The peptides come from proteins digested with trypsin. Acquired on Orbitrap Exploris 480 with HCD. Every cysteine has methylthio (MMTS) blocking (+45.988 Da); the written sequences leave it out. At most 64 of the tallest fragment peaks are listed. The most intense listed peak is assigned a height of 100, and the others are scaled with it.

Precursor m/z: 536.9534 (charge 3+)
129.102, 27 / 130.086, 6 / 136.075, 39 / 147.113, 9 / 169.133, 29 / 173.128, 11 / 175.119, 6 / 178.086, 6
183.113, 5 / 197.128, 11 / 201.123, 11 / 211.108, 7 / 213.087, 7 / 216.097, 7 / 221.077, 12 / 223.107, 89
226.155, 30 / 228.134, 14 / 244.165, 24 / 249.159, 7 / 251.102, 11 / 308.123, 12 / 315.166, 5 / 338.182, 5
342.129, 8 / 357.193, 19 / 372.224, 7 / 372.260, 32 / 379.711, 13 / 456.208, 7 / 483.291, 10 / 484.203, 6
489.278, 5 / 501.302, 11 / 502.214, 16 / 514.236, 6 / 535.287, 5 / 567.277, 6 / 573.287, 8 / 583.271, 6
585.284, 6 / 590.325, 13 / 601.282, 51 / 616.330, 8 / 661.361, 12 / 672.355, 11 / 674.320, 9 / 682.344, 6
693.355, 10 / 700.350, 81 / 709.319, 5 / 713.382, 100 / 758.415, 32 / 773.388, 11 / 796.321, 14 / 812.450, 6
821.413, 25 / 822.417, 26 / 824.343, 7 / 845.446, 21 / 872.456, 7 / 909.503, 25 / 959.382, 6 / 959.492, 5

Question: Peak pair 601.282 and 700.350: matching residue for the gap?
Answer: The match is valine (V): gap 99.068, residue mass 99.068.

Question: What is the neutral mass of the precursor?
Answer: Computed: 1607.838 Da. Method: (m/z − 1.00728) × 3.

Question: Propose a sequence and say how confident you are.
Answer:
  KEEDVVPVPDEPKK (probable)

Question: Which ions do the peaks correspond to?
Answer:
- y6+, 713.382
- b6+, 700.350
- b5+, 601.282
- y3+, 372.260
- y1-H2O+, 129.102
- y8+, 909.503
- y6++, 357.193
- b4+, 502.214
- y4+, 501.302
- a6+, 672.355
- y4-H2O+, 483.291
- y1+, 147.113
- a5+, 573.287
- y5+, 616.330
- internal PDE, 342.129
- internal PDEPK, 567.277
- b4-H2O+, 484.203
- y1-NH3+, 130.086
- b5-H2O+, 583.271
- y7+, 812.450
- b6-H2O+, 682.344

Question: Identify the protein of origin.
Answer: RRM domain-containing protein (AXG93_412s1230, A0A176VMV3), residues 279 to 292; number of other genes with the same peptide: 1.

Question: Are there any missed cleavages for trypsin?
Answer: n = 2; after K1 and K13.